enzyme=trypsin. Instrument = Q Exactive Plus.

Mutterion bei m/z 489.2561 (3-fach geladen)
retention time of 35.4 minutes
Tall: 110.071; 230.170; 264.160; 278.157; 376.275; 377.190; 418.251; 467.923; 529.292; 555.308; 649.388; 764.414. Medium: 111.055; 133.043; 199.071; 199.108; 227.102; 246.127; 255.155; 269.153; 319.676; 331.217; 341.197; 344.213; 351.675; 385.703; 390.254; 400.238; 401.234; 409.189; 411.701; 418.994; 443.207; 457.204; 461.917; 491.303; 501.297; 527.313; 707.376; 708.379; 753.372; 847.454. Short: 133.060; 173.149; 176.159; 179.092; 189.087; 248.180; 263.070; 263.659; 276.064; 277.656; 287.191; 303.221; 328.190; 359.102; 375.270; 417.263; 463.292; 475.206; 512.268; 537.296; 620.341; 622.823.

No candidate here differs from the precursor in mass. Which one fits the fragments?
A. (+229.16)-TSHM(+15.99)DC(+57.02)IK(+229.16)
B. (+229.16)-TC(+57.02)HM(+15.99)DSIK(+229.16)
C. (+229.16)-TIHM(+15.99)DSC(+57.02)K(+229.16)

A fits best.

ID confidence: confident
Fragment ions: 376.275 = y1, 649.388 = y3, 764.414 = y4, 331.217 = b1, 418.251 = b2, 555.308 = b3, 278.157 = b3(2+), 351.675 = b4(2+), 409.189 = b5(2+), 847.454 = y5-CH4SO, 400.238 = b2-H2O, 537.296 = b3-H2O, 269.153 = b3-H2O(2+), 753.372 = b5-CH4SO, 303.221 = a1, 390.254 = a2, 527.313 = a3, 467.923 = precursor-CH4SO(3+), 263.070 = int M(+15.99)D, 276.064 = int DC(+57.02), 110.071 = immonium H, 133.043 = immonium C(cam), 230.170 = whole tag